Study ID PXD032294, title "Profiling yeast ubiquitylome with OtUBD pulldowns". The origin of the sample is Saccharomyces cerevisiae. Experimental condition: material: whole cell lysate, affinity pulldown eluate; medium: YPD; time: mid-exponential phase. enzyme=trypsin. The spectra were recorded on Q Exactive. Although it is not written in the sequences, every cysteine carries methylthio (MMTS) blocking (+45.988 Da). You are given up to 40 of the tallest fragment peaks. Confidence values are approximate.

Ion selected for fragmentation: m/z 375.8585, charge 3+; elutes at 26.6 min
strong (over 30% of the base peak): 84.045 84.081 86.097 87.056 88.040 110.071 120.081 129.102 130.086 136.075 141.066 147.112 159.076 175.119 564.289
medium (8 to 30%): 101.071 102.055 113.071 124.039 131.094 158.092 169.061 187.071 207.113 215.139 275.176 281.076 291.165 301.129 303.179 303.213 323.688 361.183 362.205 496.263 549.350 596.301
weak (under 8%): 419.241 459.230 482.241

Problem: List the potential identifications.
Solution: SRNTASFAGSK
How sure: very high, 99%
Other possibilities: none found

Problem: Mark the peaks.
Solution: 147.112 [y1]; 291.165 [y3]; 362.205 [y4]; 596.301 [y6]; 459.230 [b4]; 129.102 [y1-H2O]; 130.086 [y1-NH3]; 84.081 [imm K-NH3]; 87.056 [imm N]; 120.081 [imm F]

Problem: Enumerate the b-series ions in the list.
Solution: b4.

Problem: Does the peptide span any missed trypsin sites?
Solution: The count is 1, after R2.